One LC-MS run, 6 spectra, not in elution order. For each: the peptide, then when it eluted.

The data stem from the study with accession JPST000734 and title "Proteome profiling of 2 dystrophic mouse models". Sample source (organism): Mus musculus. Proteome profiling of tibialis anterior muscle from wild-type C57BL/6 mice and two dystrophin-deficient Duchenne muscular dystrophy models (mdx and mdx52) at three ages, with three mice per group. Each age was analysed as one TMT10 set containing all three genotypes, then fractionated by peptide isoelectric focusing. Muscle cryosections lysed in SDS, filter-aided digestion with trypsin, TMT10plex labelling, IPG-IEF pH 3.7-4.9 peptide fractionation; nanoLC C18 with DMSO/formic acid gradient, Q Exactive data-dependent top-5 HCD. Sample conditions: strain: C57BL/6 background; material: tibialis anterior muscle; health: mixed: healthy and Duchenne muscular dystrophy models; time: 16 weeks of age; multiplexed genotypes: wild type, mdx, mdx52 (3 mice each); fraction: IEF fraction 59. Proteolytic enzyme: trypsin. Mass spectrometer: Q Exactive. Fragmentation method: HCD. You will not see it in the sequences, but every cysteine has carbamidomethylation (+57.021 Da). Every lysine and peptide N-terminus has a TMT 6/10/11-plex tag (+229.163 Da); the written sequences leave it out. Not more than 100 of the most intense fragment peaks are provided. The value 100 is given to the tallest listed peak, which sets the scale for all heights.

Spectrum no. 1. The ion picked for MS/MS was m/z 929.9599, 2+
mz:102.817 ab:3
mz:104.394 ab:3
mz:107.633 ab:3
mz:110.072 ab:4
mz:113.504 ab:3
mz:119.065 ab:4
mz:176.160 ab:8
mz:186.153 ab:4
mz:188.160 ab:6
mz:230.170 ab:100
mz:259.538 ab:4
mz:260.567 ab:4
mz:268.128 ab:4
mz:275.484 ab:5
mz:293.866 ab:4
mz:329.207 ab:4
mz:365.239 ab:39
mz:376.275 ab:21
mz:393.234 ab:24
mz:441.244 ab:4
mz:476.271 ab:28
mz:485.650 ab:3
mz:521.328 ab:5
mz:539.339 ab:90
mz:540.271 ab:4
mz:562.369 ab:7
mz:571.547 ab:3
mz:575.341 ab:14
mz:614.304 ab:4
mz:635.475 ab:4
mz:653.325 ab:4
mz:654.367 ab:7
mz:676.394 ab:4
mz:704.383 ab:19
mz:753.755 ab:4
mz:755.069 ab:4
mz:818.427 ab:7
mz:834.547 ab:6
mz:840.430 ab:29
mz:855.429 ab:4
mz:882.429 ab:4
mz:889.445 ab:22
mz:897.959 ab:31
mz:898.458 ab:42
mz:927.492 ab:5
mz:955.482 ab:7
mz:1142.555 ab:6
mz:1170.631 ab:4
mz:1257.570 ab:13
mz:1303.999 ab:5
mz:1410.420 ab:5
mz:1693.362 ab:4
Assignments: 110.072 = immonium H | 230.170 = intact tag | 365.239 = a1 | 376.275 = y1 | 393.234 = b1 | 476.271 = b2-CH4SO | 521.328 = y2-H2O | 539.339 = y2 | 540.271 = b2 | 575.341 = b3-CH4SO | 654.367 = y3 | 704.383 = b4-CH4SO | 818.427 = b5-CH4SO | 840.430 = y5 | 882.429 = b5 | 897.959 = prec-CH4SO++ | 898.458 = prec-CH4SO++ M+1 | 955.482 = b6-CH4SO
Putative IDs:
1. YM(+15.99)VENHGEDYK (99%)
Retention time: 25.0 min

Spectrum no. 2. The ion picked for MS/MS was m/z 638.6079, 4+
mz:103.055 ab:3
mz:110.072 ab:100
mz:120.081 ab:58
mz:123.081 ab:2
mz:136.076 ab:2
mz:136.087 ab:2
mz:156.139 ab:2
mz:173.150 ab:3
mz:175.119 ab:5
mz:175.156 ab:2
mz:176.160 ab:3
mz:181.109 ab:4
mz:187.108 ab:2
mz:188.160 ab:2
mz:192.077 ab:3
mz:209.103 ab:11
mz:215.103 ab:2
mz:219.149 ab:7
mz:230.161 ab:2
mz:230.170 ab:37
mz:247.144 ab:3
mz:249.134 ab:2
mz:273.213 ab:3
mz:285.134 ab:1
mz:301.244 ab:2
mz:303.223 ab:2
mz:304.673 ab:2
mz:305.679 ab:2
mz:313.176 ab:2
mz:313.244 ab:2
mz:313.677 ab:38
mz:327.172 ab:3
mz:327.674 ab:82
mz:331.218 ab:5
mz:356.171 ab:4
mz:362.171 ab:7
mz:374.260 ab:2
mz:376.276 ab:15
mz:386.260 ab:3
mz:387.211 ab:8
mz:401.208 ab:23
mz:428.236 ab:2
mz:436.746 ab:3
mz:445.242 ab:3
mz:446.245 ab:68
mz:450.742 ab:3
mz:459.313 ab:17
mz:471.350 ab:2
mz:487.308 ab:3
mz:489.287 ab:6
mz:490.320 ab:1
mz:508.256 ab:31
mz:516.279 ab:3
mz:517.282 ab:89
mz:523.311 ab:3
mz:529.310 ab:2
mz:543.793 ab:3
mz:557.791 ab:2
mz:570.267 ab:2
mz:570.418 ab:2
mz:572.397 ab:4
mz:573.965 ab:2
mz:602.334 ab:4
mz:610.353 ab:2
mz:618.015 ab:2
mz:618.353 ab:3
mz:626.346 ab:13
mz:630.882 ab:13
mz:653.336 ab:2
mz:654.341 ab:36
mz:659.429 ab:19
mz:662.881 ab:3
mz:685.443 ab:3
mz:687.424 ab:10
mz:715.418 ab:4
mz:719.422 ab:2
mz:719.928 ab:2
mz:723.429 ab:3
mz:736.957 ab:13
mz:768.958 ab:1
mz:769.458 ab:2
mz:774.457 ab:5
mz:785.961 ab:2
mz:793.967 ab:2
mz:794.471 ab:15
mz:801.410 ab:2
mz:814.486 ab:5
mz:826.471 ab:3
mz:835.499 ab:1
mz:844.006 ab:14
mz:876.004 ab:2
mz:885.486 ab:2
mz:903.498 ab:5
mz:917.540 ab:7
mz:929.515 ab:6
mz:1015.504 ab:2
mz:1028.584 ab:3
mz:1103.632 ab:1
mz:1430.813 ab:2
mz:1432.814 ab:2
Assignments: 110.072 = immonium H | 120.081 = immonium F | 181.109 = internal-AH-CO | 187.108 = internal-VD-CO | 209.103 = internal-AH | 215.103 = internal-VD | 219.149 = internal-FV-CO | 230.170 = intact tag | 247.144 = internal-FV | 285.134 = internal-HF | 303.223 = a1 | 327.674 = b4++ | 331.218 = b1 | 356.171 = internal-AHF | 362.171 = internal-FVD | 376.276 = y1 | 401.208 = b5++ | 428.236 = b2-H2O | 446.245 = b2 | 450.742 = b6++ | 459.313 = y2-CH4SO | 471.350 = internal-IK | 487.308 = internal-KE | 489.287 = a3 | 508.256 = b7++ | 517.282 = b3 | 523.311 = y2 | 557.791 = b8++ | 570.418 = internal-VIK | 572.397 = y3-CH4SO | 602.334 = internal-KED | 626.346 = a4 | 630.882 = y7-CH4SO++ | 654.341 = b4 | 659.429 = y4-CH4SO | 662.881 = y7++ | 685.443 = internal-DVIK | 687.424 = y8-CH4SO++ | 715.418 = internal-IKED | 719.422 = y8++ | 719.928 = y8++ M+1 | 723.429 = y4 | 736.957 = y9-CH4SO++ | 768.958 = y9++ | 769.458 = y9++ M+1 | 774.457 = y5-CH4SO | 794.471 = y10-CH4SO++ | 801.410 = b5 | 826.471 = y10++ | 844.006 = y11-CH4SO++ | 876.004 = y11++ | 903.498 = y6-CH4SO | 1015.504 = b7
Putative IDs:
1. TDAHFVDVIKEDSLM(+15.99)K (99%)
Retention time: 47.6 min

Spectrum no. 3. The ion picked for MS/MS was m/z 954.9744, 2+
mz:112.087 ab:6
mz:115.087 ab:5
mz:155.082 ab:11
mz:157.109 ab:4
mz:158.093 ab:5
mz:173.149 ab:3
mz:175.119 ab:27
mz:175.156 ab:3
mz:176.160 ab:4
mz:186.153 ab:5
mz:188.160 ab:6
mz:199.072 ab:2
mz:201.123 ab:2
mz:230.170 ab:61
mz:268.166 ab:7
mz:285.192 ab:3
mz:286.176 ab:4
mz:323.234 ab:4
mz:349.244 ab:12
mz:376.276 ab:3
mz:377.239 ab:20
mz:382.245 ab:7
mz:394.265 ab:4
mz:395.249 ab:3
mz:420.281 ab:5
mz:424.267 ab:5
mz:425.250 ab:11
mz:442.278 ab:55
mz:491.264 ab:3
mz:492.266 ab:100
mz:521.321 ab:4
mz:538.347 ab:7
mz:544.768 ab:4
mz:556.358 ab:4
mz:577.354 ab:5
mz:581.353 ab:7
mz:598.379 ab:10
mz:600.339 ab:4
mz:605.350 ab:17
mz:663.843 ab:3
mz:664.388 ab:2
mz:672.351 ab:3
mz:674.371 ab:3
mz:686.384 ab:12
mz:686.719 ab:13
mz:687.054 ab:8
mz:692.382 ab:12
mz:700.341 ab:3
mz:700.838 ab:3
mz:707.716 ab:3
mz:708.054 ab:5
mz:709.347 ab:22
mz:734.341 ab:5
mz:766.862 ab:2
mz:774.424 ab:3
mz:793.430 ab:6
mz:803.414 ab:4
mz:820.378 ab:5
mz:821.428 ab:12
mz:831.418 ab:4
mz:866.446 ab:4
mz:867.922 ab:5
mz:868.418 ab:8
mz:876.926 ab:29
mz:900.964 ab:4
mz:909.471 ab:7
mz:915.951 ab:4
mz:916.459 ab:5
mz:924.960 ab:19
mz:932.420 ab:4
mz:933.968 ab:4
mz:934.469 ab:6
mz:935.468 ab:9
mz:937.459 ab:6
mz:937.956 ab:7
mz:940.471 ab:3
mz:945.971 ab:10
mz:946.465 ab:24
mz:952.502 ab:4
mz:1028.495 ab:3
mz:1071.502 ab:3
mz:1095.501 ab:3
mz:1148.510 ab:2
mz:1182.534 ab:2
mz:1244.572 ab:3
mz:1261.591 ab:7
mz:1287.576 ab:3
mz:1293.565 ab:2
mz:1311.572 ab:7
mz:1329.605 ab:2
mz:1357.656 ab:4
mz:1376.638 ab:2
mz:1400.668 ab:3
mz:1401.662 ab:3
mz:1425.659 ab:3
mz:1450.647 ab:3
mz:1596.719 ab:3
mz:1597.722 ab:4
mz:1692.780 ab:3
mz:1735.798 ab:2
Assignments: 112.087 = immonium R-NH3 | 155.082 = internal-PG | 157.109 = y1-H2O | 158.093 = y1-NH3 | 175.119 = y1 | 201.123 = internal-LS | 230.170 = intact tag | 268.166 = internal-PGL | 349.244 = a1 | 377.239 = b1 | 424.267 = y4-H2O | 425.250 = y4-NH3 | 442.278 = y4 | 492.266 = b2 | 544.768 = y9++ | 577.354 = a3 | 581.353 = y5-NH3 | 598.379 = y5 | 605.350 = b3 | 664.388 = a4 | 674.371 = b4-H2O | 692.382 = b4 | 700.341 = y12-H2O++ | 700.838 = y12-NH3++ | 709.347 = y12++ | 734.341 = b10++ | 766.862 = y13++ | 793.430 = a5 | 803.414 = b5-H2O | 821.428 = b5 | 867.922 = b13++ | 868.418 = b13++ M+1 | 935.468 = b6 | 945.971 = prec-H2O++ | 946.465 = prec-NH3++ | 1071.502 = y9-NH3 | 1095.501 = b7 | 1182.534 = b8 | 1287.576 = y11-NH3 | 1293.565 = b9-H2O | 1311.572 = b9 | 1400.668 = y12-NH3 | 1401.662 = y12-NH3 M+1 | 1450.647 = b10-NH3
Putative IDs:
1. FDLSENCSERPGLR (99%)
Retention time: 36.2 min

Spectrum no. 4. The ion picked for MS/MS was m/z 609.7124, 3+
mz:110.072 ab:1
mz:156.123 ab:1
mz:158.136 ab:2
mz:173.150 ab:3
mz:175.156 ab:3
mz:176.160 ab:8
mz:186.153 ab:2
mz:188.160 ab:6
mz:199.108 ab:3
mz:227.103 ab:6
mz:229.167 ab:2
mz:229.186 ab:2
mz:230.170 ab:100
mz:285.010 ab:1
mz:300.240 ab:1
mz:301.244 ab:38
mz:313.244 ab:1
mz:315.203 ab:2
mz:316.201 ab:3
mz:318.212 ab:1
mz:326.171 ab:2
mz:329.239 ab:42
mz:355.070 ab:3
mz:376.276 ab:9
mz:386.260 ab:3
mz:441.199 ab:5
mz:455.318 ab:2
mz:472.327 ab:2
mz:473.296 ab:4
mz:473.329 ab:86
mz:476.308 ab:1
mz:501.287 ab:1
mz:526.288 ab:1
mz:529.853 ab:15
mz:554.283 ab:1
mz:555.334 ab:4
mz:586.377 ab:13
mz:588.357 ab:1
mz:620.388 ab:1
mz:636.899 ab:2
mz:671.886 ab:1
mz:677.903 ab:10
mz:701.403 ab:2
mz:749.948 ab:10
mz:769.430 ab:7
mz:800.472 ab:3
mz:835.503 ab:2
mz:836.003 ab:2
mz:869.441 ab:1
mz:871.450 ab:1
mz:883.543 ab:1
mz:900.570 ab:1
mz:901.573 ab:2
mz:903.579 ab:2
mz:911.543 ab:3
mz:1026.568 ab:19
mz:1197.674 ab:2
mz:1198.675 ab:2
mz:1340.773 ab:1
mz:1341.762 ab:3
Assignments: 199.108 = internal-PE-CO | 227.103 = internal-PE | 230.170 = intact tag | 301.244 = a1 | 326.171 = internal-PEV | 329.239 = b1 | 376.276 = y1 | 441.199 = internal-PEVD | 455.318 = y2-H2O | 473.329 = y2 | 529.853 = y5++ | 554.283 = internal-PEVDI | 555.334 = b3 | 586.377 = internal-DIK | 588.357 = y3 | 620.388 = b7++ | 636.899 = y7++ | 677.903 = b8++ | 701.403 = internal-DIKD | 749.948 = y9++ | 769.430 = b5 | 911.543 = internal-PEVDIK
Putative IDs:
1. VPEVDIKDPK (99%)
Retention time: 41.5 min

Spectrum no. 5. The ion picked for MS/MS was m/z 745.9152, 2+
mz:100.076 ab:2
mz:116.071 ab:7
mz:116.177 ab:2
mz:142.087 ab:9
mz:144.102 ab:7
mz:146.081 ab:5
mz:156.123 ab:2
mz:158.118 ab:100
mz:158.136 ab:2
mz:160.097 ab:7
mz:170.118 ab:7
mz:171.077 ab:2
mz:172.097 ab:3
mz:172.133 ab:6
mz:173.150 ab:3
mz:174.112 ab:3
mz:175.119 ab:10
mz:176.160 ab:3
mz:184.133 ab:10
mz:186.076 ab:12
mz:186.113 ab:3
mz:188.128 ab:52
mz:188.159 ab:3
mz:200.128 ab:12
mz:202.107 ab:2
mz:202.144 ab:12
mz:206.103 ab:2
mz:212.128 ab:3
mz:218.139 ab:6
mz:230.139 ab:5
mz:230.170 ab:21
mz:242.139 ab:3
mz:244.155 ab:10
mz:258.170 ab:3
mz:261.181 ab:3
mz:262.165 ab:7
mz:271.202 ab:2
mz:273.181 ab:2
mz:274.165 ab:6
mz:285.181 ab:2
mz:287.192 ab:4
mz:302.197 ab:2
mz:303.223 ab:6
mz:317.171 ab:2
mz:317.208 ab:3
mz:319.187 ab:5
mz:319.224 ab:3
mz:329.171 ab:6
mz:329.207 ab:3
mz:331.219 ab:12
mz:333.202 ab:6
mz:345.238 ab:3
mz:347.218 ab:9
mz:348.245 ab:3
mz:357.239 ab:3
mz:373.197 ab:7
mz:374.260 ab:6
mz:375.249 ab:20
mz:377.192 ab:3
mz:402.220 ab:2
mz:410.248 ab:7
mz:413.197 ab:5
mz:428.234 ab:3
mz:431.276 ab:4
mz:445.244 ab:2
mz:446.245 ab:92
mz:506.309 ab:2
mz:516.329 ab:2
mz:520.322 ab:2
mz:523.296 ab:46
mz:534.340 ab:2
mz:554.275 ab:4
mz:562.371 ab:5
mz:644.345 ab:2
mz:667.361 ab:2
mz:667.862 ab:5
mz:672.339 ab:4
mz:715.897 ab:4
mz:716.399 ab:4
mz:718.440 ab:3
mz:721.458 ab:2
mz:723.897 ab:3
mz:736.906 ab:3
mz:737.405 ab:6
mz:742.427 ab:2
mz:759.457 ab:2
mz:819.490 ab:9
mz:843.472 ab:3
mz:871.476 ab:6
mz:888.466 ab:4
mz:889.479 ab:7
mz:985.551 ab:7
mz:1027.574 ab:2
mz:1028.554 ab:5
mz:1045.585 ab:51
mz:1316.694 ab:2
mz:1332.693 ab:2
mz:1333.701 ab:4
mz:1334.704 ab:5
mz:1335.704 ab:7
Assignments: 175.119 = y1 | 230.170 = intact tag | 303.223 = a1 | 331.219 = b1 | 410.248 = y5++ | 428.234 = b2-H2O | 446.245 = b2 | 523.296 = y7++ | 644.345 = a4 | 672.339 = b4 | 718.440 = y4 | 736.906 = prec-H2O++ | 737.405 = prec-NH3++ | 742.427 = internal-PETGK | 819.490 = y5 | 871.476 = internal-PETGKE | 1027.574 = y7-H2O | 1028.554 = y7-NH3 | 1045.585 = y7
Putative IDs:
1. TDPETGKER (95%)
Retention time: 16.2 min

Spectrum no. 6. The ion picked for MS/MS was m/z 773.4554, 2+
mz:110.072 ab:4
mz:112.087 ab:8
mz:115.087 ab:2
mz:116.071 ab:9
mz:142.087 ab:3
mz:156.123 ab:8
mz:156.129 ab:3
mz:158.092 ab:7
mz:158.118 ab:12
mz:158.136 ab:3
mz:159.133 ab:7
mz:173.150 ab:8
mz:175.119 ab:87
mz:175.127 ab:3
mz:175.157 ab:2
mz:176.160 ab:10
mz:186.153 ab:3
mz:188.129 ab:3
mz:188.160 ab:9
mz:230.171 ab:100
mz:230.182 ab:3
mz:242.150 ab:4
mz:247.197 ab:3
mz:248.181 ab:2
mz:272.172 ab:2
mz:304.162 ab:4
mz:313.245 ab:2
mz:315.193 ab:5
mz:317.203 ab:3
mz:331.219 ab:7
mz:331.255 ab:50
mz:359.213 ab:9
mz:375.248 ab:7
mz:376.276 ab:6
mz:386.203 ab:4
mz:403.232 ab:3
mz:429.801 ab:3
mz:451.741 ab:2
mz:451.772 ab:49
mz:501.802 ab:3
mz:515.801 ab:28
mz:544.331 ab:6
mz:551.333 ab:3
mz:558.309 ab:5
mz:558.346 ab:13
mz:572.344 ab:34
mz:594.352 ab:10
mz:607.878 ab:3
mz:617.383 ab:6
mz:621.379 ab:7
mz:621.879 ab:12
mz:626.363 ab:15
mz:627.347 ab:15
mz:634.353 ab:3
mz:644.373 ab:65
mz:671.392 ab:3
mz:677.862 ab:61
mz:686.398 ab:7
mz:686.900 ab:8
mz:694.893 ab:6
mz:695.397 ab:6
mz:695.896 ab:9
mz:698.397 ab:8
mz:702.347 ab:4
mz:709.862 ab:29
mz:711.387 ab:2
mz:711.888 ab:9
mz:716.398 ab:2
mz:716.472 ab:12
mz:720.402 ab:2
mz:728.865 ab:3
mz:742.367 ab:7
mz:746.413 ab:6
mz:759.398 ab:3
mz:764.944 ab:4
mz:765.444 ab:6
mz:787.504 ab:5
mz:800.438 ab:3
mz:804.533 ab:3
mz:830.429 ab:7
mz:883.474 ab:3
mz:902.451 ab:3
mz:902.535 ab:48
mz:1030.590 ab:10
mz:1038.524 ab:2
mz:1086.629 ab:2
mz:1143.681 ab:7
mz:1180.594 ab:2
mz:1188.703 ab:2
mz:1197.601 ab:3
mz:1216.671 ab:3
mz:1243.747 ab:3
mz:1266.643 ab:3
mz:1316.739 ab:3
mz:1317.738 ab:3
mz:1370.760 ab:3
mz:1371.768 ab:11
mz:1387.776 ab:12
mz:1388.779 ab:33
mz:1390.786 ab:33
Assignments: 112.087 = immonium R-NH3 | 158.092 = y1-NH3 | 175.119 = y1 | 230.171 = intact tag | 242.150 = internal-QL | 304.162 = y2 | 331.219 = a1 | 359.213 = b1 | 386.203 = y3-NH3 | 403.232 = y3 | 451.772 = b4++ | 515.801 = b5++ | 544.331 = internal-KAD | 572.344 = b6++ | 594.352 = y8++ | 621.879 = b7++ | 626.363 = y5-H2O | 627.347 = y5-NH3 | 644.373 = y5 | 686.398 = b8++ | 686.900 = b8++ M+1 | 716.472 = b2 | 742.367 = y6-NH3 | 759.398 = y6 | 764.944 = prec-NH3++ | 765.444 = prec-NH3++ M+1 | 787.504 = b3 | 902.535 = b4 | 1030.590 = b5 | 1143.681 = b6
Putative IDs:
1. EKADQLVER (99%)
Retention time: 25.1 min